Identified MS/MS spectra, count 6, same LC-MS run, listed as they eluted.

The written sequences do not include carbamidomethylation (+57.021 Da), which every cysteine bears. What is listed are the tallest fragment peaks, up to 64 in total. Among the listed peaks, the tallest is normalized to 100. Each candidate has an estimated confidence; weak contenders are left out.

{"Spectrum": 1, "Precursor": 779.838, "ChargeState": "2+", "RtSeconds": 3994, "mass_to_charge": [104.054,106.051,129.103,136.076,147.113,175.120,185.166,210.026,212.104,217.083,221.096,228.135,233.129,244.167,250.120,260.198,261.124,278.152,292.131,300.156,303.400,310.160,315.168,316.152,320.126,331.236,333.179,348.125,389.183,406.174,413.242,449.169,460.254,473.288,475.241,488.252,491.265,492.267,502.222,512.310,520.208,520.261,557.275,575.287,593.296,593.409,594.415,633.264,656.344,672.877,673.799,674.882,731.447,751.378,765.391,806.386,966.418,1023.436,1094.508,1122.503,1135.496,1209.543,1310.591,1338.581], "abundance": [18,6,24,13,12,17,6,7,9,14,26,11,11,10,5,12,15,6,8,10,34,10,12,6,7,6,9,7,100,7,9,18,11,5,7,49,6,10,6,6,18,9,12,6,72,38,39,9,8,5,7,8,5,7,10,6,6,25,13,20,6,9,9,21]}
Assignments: 104.05 = immonium M; 136.08 = immonium Y; 221.10 = y2; 806.39 = b7; 966.42 = b8; 1023.44 = b9; 1094.51 = a10; 1122.50 = b10; 1209.54 = b11; 1310.59 = a12; 1338.58 = b12
Leading candidate: VYRGDNTCGVSEMA
Confidence: probable

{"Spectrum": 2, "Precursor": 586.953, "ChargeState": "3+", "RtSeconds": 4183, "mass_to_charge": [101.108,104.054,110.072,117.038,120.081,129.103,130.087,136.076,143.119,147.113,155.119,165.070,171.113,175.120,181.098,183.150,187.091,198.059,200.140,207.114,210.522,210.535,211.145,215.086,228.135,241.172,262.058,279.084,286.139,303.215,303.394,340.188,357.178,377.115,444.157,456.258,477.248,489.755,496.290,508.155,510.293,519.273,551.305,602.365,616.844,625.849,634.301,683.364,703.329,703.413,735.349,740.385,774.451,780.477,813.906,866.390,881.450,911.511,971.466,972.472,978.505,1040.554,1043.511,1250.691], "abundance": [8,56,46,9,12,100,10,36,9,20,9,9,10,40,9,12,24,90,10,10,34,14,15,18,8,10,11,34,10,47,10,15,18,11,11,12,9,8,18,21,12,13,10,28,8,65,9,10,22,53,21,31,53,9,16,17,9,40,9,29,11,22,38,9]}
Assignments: 101.11 = immonium K; 104.05 = immonium M; 110.07 = immonium H; 143.12 = int(GI-28); 171.11 = int(GI); 175.12 = y1; 183.15 = int(PL-28); 211.15 = int(PL); 215.09 = b2-64; 279.08 = b2; 303.22 = y2; 340.19 = int(PLE); 377.12 = int(M[Oxidation]ND); 444.16 = b4-64; 456.26 = y8^2; 477.25 = int(PLEH); 508.16 = b4; 602.37 = y5; 616.84 = y11-18^2; 625.85 = y11^2; 683.36 = y12^2; 703.41 = y6; 740.39 = y13^2; 774.45 = y7; 813.91 = y14^2; 911.51 = y8; 1040.55 = y9; 1250.69 = y11
Leading candidate: MM[Oxidation]NDPLEHATGIEKR selected as M+1
Confidence: probable

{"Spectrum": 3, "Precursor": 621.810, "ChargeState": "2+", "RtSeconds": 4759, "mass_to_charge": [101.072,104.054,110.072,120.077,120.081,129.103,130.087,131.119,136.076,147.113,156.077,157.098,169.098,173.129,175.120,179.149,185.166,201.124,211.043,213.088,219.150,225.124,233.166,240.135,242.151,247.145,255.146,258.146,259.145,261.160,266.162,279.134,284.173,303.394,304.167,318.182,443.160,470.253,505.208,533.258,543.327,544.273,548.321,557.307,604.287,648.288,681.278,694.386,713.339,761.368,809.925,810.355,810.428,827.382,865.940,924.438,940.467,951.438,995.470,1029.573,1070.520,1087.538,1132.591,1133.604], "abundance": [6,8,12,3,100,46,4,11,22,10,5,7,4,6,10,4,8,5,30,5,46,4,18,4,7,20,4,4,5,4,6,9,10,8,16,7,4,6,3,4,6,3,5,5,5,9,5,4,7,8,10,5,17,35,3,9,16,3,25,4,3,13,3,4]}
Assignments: 101.07 = immonium Q; 120.08 = immonium F; 129.10 = y1-18; 130.09 = y1-17; 136.08 = immonium Y; 147.11 = y1; 219.15 = a2; 247.15 = b2; 258.15 = y2-17; 318.18 = b3; 533.26 = y4; 648.29 = y5; 761.37 = y6; 924.44 = y7; 995.47 = y8
Leading candidate: FVAYIDEEQK selected as M+1
Confidence: secure

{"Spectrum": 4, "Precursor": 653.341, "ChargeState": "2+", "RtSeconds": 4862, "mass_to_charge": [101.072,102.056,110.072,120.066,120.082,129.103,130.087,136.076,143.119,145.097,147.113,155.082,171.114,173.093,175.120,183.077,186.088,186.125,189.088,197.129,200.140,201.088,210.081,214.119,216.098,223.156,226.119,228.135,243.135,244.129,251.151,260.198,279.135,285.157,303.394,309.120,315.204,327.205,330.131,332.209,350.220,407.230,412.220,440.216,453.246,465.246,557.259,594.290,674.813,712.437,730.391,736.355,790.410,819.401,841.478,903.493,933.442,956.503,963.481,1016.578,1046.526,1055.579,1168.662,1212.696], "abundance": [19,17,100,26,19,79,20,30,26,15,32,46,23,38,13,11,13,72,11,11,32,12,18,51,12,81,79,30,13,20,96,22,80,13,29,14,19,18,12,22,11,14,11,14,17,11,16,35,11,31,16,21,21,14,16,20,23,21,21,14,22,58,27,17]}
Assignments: 102.06 = immonium E; 136.08 = immonium Y; 145.10 = a2; 155.08 = b2-18; 173.09 = b2; 226.12 = b3-18; 244.13 = b3; 279.14 = y2; 285.16 = int(AVN); 327.21 = int(VNL); 330.13 = int(EEA); 407.23 = y3; 440.22 = b5-17; 736.36 = y6; 963.48 = y8
Leading candidate: ATAVNLEEAKPY
Confidence: secure

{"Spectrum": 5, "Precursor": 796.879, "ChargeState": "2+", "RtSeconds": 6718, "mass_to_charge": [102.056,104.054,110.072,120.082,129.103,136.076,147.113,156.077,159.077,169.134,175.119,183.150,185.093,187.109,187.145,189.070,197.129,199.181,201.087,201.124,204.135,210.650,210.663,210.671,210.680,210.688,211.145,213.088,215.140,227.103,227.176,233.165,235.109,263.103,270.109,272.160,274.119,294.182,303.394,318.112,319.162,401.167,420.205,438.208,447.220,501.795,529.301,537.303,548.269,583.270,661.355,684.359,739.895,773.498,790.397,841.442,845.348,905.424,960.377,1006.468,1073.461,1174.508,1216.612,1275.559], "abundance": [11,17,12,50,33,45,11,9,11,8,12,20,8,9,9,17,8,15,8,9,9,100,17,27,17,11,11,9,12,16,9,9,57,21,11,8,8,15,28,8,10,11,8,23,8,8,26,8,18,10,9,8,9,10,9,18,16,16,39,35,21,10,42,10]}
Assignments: 102.06 = immonium E; 120.08 = immonium F; 129.10 = y1-18; 147.11 = y1; 187.11 = y2-17; 204.14 = y2; 235.11 = a2; 263.10 = b2; 272.16 = int(LTG); 319.16 = y3; 447.22 = y5; 548.27 = y6; 661.36 = y7; 790.40 = y8; 905.42 = y9; 1006.47 = y10; 1216.61 = y12
Leading candidate: DFNPLTDELTGADGK
Confidence: secure

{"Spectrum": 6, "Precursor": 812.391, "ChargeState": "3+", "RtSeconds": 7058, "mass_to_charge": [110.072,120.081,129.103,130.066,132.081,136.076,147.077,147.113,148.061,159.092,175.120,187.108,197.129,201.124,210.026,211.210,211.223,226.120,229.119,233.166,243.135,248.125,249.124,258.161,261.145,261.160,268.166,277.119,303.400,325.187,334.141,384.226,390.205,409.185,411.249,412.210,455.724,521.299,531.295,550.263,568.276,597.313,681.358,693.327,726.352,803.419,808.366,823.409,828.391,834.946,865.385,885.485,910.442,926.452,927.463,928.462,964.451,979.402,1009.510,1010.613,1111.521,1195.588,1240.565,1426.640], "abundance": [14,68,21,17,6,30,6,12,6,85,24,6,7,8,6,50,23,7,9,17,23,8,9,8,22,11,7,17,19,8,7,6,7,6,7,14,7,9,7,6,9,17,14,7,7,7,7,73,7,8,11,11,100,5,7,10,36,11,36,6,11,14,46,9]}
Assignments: 110.07 = immonium H; 120.08 = immonium F; 159.09 = immonium W; 175.12 = y1; 187.11 = int(VS); 201.12 = int(ID-28); 229.12 = int(ID); 249.12 = int(FE-28); 277.12 = int(FE); 409.19 = b4; 411.25 = y3; 412.21 = y7^2; 455.72 = y8^2; 597.31 = y5; 693.33 = b7; 726.35 = y6; 808.37 = b8; 823.41 = y7; 865.39 = b9; 910.44 = y8; 928.46 = y16^2; 964.45 = b10; 1009.51 = y9; 1111.52 = b11; 1195.59 = y10; 1240.57 = b12; 1426.64 = b13
Leading candidate: GDVHGNIDGVFEWVSPEGEHVR
Confidence: secure

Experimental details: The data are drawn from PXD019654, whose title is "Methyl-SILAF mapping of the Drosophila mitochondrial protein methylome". Taxonomy: Drosophila melanogaster. Protease: trypsin. The fragments were produced by HCD.